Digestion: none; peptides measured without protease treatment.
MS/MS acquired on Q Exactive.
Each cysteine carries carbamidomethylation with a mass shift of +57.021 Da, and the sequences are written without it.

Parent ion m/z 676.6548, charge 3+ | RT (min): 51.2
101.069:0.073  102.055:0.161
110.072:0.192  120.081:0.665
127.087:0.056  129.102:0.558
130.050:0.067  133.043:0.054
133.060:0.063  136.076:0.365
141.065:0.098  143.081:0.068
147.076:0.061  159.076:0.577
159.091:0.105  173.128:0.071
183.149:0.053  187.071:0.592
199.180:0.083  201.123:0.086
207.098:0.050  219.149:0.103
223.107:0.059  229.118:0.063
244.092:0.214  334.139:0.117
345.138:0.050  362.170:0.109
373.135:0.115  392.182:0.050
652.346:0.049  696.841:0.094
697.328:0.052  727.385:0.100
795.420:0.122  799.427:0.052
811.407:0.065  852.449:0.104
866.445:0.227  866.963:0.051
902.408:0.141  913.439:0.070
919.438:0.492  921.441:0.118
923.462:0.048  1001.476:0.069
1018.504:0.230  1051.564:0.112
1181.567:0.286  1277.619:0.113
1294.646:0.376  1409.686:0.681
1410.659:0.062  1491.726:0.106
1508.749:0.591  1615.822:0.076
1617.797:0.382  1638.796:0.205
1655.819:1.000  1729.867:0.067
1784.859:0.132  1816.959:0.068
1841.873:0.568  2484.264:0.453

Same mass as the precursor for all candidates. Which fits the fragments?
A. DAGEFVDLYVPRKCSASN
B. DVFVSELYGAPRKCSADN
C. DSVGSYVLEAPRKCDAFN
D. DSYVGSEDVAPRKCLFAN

Answer: A
b and y ions with a match: 14 for A, 2 for B, 2 for C and 2 for D.

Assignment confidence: 99%
Annotation:
y1+ 133.060
y8+ 919.438
y9+ 1018.504
y10+ 1181.567
y11+ 1294.646
y12+ 1409.686
y13+ 1508.749
y14+ 1655.819
y15+ 1784.859
y16+ 1841.873
y16++ 921.441
b2+ 187.071
b3+ 244.092
b4+ 373.135
y8-NH3+ 902.408
y9-NH3+ 1001.476
y11-NH3+ 1277.619
y13-NH3+ 1491.726
y14-NH3+ 1638.796
a2+ 159.076
a4+ 345.138
int(DL-CO) 201.123
int(DL) 229.118
int(GEF) 334.139
int(FVD) 362.170
int(DLY) 392.182
E immonium 102.055
F immonium 120.081
C(cam) immonium 133.043
Y immonium 136.076